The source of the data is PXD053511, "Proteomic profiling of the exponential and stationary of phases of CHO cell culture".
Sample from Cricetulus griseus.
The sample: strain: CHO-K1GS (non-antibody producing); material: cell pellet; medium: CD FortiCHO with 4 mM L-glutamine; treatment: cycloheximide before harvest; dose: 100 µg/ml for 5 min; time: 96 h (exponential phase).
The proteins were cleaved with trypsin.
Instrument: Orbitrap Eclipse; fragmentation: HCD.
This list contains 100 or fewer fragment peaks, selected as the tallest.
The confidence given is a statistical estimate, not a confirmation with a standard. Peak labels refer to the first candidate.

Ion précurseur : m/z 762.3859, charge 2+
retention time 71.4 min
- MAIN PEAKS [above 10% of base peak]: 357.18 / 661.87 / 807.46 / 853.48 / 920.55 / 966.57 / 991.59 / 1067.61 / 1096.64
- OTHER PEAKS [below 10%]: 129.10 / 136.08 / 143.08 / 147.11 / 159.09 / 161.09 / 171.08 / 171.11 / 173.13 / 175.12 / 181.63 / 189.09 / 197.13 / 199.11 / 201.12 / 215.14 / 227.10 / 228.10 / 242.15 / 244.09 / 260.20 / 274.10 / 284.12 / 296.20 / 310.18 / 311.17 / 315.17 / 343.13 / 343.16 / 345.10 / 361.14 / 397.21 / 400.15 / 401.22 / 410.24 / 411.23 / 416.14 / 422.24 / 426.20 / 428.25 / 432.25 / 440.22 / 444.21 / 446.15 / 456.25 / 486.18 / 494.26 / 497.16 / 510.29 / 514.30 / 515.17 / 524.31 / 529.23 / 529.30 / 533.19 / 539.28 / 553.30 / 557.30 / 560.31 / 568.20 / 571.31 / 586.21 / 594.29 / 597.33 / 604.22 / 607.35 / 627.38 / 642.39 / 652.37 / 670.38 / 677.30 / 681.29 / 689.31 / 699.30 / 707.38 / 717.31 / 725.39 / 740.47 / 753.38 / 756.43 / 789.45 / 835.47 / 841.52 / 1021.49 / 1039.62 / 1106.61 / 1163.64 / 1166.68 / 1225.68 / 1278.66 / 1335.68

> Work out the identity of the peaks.
y1 +K 147.11, y2 +Y 310.18, y3 +S 397.21, y4 +L 510.29, y5 +S 597.33, y7 +PL 807.46, y8 +L 920.55, y9 +A 991.59, y10 +D 1106.61, y11 +G 1163.64, y12 +D 1278.66, y13 +G 1335.68, b2 +ST 189.09, b4 +GD 361.14, b6 +GD 533.19, b7 +A 604.22, b8 +L 717.31, y1-H2O 129.10, y7-H2O 789.45, b2-H2O 171.08, b3-H2O 228.10, b4-H2O 343.13, b5-H2O 400.15, b6-H2O 515.17, b7-H2O 586.21, b8-H2O 699.30, a2 161.09, a8 689.31, precursor-H2O 2+ 753.38, int(GDA) 244.09, int(TGD) 274.10, int(GDGD) 345.10, int(GDAL) 357.18, imm. Y 136.08

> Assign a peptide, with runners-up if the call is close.
STGDGDALPLSLSYK (prob. 0.99)

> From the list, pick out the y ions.
y1, y2, y3, y4, y5, y7, y8, y9, y10, y11, y12 and y13.

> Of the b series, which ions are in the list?
b2, b4, b6, b7 and b8.

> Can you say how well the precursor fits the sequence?
Theoretical m/z = 762.3830, thus error = +3.8 ppm.